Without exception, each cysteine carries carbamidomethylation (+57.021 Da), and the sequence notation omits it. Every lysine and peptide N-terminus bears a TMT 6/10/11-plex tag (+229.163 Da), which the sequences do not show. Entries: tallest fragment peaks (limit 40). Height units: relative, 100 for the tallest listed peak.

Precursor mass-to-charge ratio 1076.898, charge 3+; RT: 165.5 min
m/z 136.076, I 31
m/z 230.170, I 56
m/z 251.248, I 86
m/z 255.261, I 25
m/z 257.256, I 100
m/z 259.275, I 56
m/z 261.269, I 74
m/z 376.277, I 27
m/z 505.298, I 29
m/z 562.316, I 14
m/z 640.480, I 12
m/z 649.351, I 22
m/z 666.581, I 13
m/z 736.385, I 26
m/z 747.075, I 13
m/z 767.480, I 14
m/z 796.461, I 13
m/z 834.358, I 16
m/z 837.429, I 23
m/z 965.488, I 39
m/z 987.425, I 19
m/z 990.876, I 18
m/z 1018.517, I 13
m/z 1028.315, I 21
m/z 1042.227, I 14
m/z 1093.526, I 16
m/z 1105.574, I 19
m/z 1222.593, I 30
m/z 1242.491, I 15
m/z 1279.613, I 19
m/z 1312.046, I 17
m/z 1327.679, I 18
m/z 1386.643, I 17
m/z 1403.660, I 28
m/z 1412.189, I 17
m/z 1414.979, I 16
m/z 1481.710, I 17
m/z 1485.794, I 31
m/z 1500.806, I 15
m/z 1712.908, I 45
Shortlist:
* FQGSSTQSTSYIGAVFNFNKDDK (prob. 90%)
Chemical formula: C136[13C]12H225N32[15N]3O45; Bond coverage: 10 of 22; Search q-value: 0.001; Source protein: Tumor necrosis factor ligand superfamily member 10 (MGAL_10B011385, A0A8B6DJQ5); Residues: 257-279
Peak annotations:
m/z 136.076, I 31, ion imm(Y)
m/z 230.170, I 56, ion whole tag
m/z 251.248, I 86, ion n/a
m/z 255.261, I 25, ion n/a
m/z 257.256, I 100, ion n/a
m/z 259.275, I 56, ion n/a
m/z 261.269, I 74, ion n/a
m/z 376.277, I 27, ion y1
m/z 505.298, I 29, ion b2
m/z 562.316, I 14, ion b3
m/z 640.480, I 12, ion n/a
m/z 649.351, I 22, ion b4
m/z 666.581, I 13, ion n/a
m/z 736.385, I 26, ion b5
m/z 747.075, I 13, ion n/a
m/z 767.480, I 14, ion n/a
m/z 796.461, I 13, ion n/a
m/z 834.358, I 16, ion n/a
m/z 837.429, I 23, ion b6
m/z 965.488, I 39, ion b7
m/z 987.425, I 19, ion n/a
m/z 990.876, I 18, ion n/a
m/z 1018.517, I 13, ion n/a
m/z 1028.315, I 21, ion n/a
m/z 1042.227, I 14, ion n/a
m/z 1093.526, I 16, ion n/a
m/z 1105.574, I 19, ion n/a
m/z 1222.593, I 30, ion b10-H2O
m/z 1242.491, I 15, ion n/a
m/z 1279.613, I 19, ion n/a
m/z 1312.046, I 17, ion n/a
m/z 1327.679, I 18, ion n/a
m/z 1386.643, I 17, ion b11-NH3
m/z 1403.660, I 28, ion b11
m/z 1412.189, I 17, ion n/a
m/z 1414.979, I 16, ion n/a
m/z 1481.710, I 17, ion n/a
m/z 1485.794, I 31, ion y8
m/z 1500.806, I 15, ion n/a
m/z 1712.908, I 45, ion y11

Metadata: The specimen is from Mytilus galloprovincialis. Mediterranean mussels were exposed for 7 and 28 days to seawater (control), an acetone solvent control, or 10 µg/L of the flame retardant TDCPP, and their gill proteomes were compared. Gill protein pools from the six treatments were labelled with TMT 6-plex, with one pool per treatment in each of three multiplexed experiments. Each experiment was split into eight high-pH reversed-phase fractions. Experimental condition: run type: fraction series; material: gills; mixed conditions: control, solvent control (acetone) and TDCPP 10 µg/L at 7 and 28 days; extract: high pH reversed-phase peptide fraction; fraction: fraction 7. The enzyme used for digestion was trypsin. Mass spectrometer: LTQ Orbitrap Elite.